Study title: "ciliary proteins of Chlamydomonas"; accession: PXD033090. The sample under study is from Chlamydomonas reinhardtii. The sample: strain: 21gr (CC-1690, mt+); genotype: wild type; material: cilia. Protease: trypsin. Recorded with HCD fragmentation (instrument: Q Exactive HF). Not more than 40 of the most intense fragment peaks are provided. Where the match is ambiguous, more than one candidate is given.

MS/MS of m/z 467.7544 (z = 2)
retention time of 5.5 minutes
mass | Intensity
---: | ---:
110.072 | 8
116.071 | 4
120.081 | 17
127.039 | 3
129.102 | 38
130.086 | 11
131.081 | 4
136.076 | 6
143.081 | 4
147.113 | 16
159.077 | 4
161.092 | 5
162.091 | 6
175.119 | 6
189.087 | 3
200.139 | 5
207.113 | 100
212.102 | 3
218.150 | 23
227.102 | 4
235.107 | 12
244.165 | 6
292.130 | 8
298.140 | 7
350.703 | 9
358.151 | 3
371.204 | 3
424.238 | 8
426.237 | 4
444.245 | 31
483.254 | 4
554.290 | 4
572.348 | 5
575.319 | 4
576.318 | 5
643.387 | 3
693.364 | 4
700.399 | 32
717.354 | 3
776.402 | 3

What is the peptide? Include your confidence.
SFGAKPEAK (very high, 99%)

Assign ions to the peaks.
a2 (207.113); y1-H2O (129.102); y7 (700.399); y4 (444.245); y2 (218.150); immonium F (120.081); y1 (147.113); b2 (235.107); y1-NH3 (130.086); y7^2 (350.703); y8^2 (424.238); b3 (292.130); internal-PEA (298.140); y2-H2O (200.139); y4-H2O (426.237); internal-PE (227.102); b7 (717.354)

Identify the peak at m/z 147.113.
m/z: 147.113 | Ion: y1 | Description: the last residue (K), charge 1+